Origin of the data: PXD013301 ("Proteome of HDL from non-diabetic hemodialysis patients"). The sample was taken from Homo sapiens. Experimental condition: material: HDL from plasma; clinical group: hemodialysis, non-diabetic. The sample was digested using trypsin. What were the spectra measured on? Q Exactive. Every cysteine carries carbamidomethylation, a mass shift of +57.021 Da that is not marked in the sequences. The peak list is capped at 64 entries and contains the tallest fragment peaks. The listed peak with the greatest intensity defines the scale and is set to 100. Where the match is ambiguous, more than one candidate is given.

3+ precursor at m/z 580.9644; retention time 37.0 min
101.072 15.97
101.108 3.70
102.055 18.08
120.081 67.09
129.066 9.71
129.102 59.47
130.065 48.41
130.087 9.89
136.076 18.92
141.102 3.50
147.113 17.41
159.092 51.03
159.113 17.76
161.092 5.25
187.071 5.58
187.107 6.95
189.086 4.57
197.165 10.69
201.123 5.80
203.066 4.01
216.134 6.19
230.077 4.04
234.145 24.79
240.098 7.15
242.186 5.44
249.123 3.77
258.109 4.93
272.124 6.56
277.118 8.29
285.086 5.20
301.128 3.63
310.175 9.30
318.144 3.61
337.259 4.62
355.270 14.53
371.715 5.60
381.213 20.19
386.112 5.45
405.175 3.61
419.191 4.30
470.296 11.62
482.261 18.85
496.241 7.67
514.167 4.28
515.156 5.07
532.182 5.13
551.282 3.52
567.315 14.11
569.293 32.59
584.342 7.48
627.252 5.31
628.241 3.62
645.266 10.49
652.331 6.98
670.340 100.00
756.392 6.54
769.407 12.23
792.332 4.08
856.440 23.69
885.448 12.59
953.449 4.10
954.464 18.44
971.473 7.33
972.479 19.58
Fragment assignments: 670.340 y6, 120.081 Imm-F, 129.102 y1-H2O, 159.092 Imm-W, 569.293 y5, 234.145 y2, 856.440 y8, 381.213 y3, 972.479 b8, 482.261 y4, 954.464 b8-H2O, 159.113 internal SV-CO, 147.113 y1, 355.270 b3, 567.315 b5-NH3, 885.448 b7, 769.407 y7, 470.296 b4, 130.087 y1-NH3, 584.342 b5, 971.473 y9, 652.331 y6-H2O, 187.107 internal SV, 216.134 y2-H2O, 201.123 internal VT, 242.186 b2, 161.092 internal TS-CO, 337.259 b3-H2O, 189.086 internal TS, 953.449 y9-H2O, 230.077 internal DN, 203.066 internal DS, 249.123 internal TF, 101.108 a1, 301.128 internal NW, 551.282 y5-H2O
Best match: KLLDNWDSVTSTFSK [0.99]
Backbone bonds with an ion: 13 of 14
Protein match: Apolipoprotein A-I (APOA1, P02647)
Taxon: Homo sapiens
Precursor neutral mass: 1739.871 Da
Termini: one end was not made by the enzyme